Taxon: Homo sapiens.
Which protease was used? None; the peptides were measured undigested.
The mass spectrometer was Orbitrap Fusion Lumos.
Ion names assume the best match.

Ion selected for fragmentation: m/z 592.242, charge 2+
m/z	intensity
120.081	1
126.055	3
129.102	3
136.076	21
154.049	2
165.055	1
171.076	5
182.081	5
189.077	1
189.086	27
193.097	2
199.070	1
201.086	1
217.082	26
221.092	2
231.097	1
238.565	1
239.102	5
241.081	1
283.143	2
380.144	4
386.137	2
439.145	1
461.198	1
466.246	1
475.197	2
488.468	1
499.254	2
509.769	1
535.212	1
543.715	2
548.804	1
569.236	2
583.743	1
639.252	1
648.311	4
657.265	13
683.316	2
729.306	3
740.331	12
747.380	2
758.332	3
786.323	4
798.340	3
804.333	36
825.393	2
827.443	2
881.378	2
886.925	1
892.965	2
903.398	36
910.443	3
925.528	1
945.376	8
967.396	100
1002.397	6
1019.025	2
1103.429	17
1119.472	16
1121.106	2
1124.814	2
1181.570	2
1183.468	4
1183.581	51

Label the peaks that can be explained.
mz,ion
182.081,y1+
239.102,y2+
386.137,y3+
657.265,y5+
804.333,y6+
967.396,y7+
217.082,b2+
380.144,b3+
683.316,b5+
798.340,b6+
945.376,b7+
1002.397,b8+
221.092,y2-H2O+
639.252,y5-H2O+
740.331,y6-CH4SO+
786.323,y6-H2O+
903.398,y7-CH4SO+
475.197,y7-H2O++
199.070,b2-H2O+
881.378,b7-CH4SO+
189.086,a2+
1183.468,p+
120.081,F immonium
136.076,Y immonium

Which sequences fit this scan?
SEYFRDM[Oxidation]GY (firm, 99%)

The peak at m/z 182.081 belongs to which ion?
You are looking at y1+ at m/z 182.081, which corresponds to the last residue (Y), charge 1+.